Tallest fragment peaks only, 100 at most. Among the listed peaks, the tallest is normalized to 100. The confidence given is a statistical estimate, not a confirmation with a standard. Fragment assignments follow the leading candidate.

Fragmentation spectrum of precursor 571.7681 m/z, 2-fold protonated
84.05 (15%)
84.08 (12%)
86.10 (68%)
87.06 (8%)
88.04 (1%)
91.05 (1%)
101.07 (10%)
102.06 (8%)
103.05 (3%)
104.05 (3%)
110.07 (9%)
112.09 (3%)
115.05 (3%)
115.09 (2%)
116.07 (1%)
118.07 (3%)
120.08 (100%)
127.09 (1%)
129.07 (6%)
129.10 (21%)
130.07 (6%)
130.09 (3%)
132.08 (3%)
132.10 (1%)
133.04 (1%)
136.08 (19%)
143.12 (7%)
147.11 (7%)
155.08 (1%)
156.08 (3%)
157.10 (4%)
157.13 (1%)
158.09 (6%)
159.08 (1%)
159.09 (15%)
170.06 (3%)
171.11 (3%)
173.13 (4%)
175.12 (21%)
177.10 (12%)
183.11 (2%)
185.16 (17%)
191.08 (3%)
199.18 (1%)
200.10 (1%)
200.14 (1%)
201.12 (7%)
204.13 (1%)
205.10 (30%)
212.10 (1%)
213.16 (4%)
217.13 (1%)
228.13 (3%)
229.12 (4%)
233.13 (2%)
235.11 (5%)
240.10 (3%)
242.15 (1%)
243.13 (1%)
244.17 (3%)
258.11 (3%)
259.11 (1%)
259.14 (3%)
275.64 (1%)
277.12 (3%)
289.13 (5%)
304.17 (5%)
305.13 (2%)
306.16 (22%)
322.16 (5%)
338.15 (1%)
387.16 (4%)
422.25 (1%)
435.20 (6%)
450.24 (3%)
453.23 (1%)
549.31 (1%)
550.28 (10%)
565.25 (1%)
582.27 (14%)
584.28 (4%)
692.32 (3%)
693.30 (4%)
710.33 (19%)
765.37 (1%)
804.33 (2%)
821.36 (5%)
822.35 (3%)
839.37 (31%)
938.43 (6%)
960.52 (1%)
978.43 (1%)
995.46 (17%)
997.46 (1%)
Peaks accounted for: 175.12 = y1 +R | 306.16 = y2 +M | 435.20 = y3 +E | 582.27 = y4 +F | 710.33 = y5 +Q | 839.37 = y6 +E | 938.43 = y7 +V | 995.46 = y8 +G | 205.10 = b2 +FG | 304.17 = b3 +V | 158.09 = y1-NH3 | 289.13 = y2-NH3 | 565.25 = y4-NH3 | 692.32 = y5-H2O | 693.30 = y5-NH3 | 821.36 = y6-H2O | 822.35 = y6-NH3 | 978.43 = y8-NH3 | 177.10 = a2 | 129.10 = internal GV-CO | 157.10 = internal GV | 201.12 = internal VE-CO | 229.12 = internal VE | 240.10 = internal EQ-H2O | 258.11 = internal EQ | 259.11 = internal FE-H2O | 277.12 = internal FE | 84.05 = immonium E-H2O | 101.07 = immonium Q | 102.06 = immonium E | 104.05 = immonium M | 112.09 = immonium R-NH3 | 120.08 = immonium F
Likeliest peptide: FGVEQFEMR, probability 99%
Mods: none | Monoisotopic mass: 1141.5226 Da | Mass error: -0.9 ppm | Matched intensity: 58% | Cleavages seen: 8 of 8 | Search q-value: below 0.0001 | Precursor neutral mass: 1141.522 Da

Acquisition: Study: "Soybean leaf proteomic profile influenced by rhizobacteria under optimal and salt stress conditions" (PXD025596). Sample source (organism): Glycine max. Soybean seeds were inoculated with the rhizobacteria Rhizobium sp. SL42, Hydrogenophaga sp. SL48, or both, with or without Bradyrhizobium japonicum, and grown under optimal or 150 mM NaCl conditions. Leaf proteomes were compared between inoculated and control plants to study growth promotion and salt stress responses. Sample details: material: leaf; setting: growth chamber, vermiculite; time: 28 days after planting. Protease for the digest: trypsin. Instrument = Q Exactive HF.